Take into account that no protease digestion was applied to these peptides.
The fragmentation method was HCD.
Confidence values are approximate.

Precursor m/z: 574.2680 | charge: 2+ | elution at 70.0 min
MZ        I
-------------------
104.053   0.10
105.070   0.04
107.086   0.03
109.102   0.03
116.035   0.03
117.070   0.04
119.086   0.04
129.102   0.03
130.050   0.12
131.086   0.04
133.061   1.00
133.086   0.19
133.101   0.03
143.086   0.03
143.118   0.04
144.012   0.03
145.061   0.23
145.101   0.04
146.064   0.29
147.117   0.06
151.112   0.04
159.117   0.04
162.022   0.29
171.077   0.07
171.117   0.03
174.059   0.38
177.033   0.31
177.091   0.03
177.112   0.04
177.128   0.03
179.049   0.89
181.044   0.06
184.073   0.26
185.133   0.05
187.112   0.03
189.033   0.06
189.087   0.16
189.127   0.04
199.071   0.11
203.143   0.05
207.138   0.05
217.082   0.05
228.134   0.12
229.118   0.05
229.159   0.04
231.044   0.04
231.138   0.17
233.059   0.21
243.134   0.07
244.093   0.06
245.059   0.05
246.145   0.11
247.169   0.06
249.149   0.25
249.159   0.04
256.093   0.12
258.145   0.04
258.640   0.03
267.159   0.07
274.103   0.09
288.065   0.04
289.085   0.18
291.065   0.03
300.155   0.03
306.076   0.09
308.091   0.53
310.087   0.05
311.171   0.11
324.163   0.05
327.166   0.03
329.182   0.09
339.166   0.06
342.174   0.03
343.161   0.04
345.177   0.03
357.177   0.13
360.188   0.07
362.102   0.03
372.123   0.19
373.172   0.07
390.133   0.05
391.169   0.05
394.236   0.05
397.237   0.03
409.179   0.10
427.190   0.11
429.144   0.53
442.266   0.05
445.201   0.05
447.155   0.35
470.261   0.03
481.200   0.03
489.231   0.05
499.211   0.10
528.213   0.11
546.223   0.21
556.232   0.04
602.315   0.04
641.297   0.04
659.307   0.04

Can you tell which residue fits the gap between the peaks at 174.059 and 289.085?
Observed 115.026, residue mass 115.027, matched to aspartate (D).

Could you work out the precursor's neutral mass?
From (m/z − 1.00728) × 2 we get 1146.521 Da.

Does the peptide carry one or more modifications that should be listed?
Yes (acetylation on the N-terminus).

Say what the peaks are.
133.061 -> y1+; 246.145 -> y2+; 360.188 -> y4+; 489.231 -> y5+; 602.315 -> y6+; 174.059 -> b1+; 289.085 -> b2+; 390.133 -> b3+; 447.155 -> b4+; 546.223 -> b5+; 659.307 -> b6+; 116.035 -> y1-NH3+; 228.134 -> y2-H2O+; 229.118 -> y2-NH3+; 343.161 -> y4-NH3+; 372.123 -> b3-H2O+; 429.144 -> b4-H2O+; 528.213 -> b5-H2O+; 641.297 -> b6-H2O+; 146.064 -> a1+; 244.093 -> int EGG; 256.093 -> int DTG-H2O; 258.145 -> int TGV; 274.103 -> int DTG; 300.155 -> int IEG; 357.177 -> int IEGG; 373.172 -> int DTGV; 104.053 -> imm(M)

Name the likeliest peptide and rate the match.
[Acetyl]-MDTGVIEGGLN
Estimated confidence: 99%
Lower-ranked matches: n/a

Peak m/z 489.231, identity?
The identity of the m/z 489.231 peak is y5+: the last 5 residues (EGGLN), charge 1+.